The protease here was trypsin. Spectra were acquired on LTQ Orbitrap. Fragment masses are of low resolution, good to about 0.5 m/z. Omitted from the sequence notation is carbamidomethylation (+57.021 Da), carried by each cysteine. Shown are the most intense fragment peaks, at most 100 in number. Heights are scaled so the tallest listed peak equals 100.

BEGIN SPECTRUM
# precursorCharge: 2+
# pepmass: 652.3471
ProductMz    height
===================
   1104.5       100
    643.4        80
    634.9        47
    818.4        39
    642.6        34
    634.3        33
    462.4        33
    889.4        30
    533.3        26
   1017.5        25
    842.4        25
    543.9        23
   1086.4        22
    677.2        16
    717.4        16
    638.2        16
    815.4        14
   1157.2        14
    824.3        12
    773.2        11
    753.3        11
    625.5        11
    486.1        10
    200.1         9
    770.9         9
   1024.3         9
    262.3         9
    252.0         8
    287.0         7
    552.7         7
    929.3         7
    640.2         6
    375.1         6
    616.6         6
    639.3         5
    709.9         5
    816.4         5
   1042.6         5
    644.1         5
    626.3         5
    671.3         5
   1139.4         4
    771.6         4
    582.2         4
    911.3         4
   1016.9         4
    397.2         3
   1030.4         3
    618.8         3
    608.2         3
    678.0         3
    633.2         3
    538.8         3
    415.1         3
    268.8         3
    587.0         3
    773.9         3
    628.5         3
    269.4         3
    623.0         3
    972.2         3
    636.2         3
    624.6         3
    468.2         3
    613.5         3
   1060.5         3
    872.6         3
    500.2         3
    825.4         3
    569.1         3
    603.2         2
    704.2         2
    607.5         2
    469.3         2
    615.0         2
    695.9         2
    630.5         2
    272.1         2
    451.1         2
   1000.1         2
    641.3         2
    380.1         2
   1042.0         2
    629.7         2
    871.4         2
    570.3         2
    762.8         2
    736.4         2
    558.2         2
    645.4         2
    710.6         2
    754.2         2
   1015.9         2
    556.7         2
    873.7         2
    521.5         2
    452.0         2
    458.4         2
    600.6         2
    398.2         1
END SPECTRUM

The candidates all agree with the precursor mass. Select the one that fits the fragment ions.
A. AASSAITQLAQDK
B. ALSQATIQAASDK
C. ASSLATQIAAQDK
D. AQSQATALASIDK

Which one? D, AQSQATALASIDK. Compare the matched b and y ions: 5 for A, 5 for B, 6 for C and 21 for D.

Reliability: high, 99%
Ions assigned: 200.1 b2 | 262.3 y2 | 287.0 b3 | 375.1 y3 | 397.2 b4-H2O | 415.1 b4 | 462.4 y4 | 468.2 b5-H2O | 486.1 b5 | 533.3 y5 | 543.9 y11-H2O^2 | 569.1 b6-H2O | 640.2 b7-H2O | 643.4 p-H2O^2 | 717.4 y7 | 753.3 b8-H2O | 818.4 y8 | 824.3 b9-H2O | 842.4 b9 | 889.4 y9 | 929.3 b10 | 1017.5 y10 | 1024.3 b11-H2O | 1042.6 b11 | 1086.4 y11-H2O | 1104.5 y11 | 1139.4 b12-H2O